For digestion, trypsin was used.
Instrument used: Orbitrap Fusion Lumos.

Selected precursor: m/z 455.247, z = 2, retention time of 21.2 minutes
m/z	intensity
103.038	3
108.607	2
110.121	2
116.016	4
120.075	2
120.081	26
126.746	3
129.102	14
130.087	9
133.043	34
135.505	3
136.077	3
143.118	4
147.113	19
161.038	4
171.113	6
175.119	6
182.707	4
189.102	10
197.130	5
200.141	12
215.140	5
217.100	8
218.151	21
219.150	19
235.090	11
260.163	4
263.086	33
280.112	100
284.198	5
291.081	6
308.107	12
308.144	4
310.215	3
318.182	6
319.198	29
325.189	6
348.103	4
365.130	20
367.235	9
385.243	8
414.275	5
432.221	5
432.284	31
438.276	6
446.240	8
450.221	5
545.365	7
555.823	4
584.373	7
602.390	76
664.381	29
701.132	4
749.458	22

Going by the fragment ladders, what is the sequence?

For the precursor at m/z 455.247 in charge state 2+, the neutral mass is 908.479 Da.

y ions, from the C-terminus, starting at water plus a proton (19.018):
y1 147.113: +128.095 = K
y2 218.151: +71.038 = A
y3 319.198: +101.047 = T
y4 432.284: +113.086 = L/I
y5 545.365: +113.081 = L/I
y6 602.390: +57.025 = G
y7 749.458: +147.068 = F
Difference between MH+ and the last y ion: 160.03 = C(+57.02)

For the b series, read from the N-terminus and start from a proton (1.007):
b2 308.107: +307.100 = perhaps C(+57.02) + F (order unknown)
b3 365.130: +57.023 = G

So the match is C[Carbamidomethyl]FGILTAK, and its mass works out to 908.479 Da. The mass differences alone cannot distinguish L from I.

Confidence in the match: confident, 99%
Fragment assignments: y1 +K = 147.11; y2 +A = 218.15; y3 +T = 319.20; y4 +L = 432.28; y5 +I = 545.37; y6 +G = 602.39; y7 +F = 749.46; b2 +C[Carbamidomethyl]F = 308.11; b3 +G = 365.13; y1-H2O = 129.10; y1-NH3 = 130.09; y2-H2O = 200.14; y4-H2O = 414.28; y6-H2O = 584.37; a1 = 133.04; a2 = 280.11; parent-H2O^2 = 446.24; int GI-CO = 143.12; int GI = 171.11; int LT-H2O = 197.13; int LT = 215.14; int GIL = 284.20; int FGI = 318.18; int GILT = 385.24; F immonium = 120.08